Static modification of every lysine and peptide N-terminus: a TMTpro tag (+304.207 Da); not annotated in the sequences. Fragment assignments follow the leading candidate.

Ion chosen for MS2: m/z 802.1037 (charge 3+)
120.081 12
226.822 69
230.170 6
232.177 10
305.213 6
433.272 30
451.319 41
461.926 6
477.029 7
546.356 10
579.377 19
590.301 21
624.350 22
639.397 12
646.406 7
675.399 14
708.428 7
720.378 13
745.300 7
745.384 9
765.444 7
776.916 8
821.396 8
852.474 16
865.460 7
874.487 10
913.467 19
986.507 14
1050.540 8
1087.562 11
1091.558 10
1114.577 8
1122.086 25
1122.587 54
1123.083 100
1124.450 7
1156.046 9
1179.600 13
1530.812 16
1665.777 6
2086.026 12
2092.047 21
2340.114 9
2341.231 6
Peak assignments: 451.319 (y_1 +K), 579.377 (y_2 +Q), 765.444 (y_4 +AD), 852.474 (y_5 +S), 1530.812 (y_11), 865.460 (y_14 2+ +AGA), 986.507 (y_16 2+ +IE), 433.272 (b_1 +Q), 546.356 (b_2 +I), 675.399 (b_3 +E), 874.487 (b_6 +AGA), 1179.600 (b_9 +PAD[+21.9819]), 120.081 (Imm-F), 305.213 (whole tag)
Sequence: QIEAGAPADLFISADQK plus a sodium ion in place of a proton (+21.982 Da), site not determined
Assignment confidence: 0.90
Precursor neutral mass: 2403.289 Da

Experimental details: Digestion: trypsin. The mass spectrometer was Orbitrap Fusion Lumos.